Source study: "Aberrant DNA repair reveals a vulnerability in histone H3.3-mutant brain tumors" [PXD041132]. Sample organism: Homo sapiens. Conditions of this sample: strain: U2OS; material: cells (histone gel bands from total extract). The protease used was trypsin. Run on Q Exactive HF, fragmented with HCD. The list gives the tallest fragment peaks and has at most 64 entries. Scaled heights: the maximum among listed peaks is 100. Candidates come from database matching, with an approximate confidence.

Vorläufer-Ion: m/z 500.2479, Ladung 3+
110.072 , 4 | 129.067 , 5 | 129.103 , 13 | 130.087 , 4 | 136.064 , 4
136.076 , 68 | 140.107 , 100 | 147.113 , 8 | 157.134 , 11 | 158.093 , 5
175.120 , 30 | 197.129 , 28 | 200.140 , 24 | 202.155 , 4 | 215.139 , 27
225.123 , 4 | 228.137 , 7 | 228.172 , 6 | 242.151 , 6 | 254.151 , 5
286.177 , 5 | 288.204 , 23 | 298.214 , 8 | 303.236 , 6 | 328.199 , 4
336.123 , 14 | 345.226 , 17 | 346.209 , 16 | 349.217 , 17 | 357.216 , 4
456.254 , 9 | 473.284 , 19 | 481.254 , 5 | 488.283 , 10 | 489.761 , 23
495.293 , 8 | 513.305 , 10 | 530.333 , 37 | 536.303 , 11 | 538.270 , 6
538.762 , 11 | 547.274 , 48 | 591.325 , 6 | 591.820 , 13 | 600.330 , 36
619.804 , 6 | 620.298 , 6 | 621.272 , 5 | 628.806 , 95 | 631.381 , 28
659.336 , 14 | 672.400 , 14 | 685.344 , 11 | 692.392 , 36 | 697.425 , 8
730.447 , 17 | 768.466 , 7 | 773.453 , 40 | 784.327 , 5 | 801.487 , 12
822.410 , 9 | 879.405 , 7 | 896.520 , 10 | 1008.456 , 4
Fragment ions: immonium Y 136.08; y1-NH3 158.09; y1 175.12; a2 215.14; b2-H2O 225.12; y2 288.20; y3-NH3 328.20; y3 345.23; y4-NH3 456.25; y4 473.28; y8-NH3++ 481.25; y8++ 489.76; y9-H2O++ 538.27; y9-NH3++ 538.76; y9++ 547.27; y10-H2O++ 619.80; y10-NH3++ 620.30; y10++ 628.81; y11++ 685.34; y7 822.41; b7-H2O 879.41; b8-H2O 1008.46
Top hit: ELYDRYGEQGLR
Probability: 0.99
Not ruled out: nothing close
Modified residues: none; Formula: C65H99N19O22; Share of listed intensity explained: 41%; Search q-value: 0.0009; Observed mass: 1497.722 Da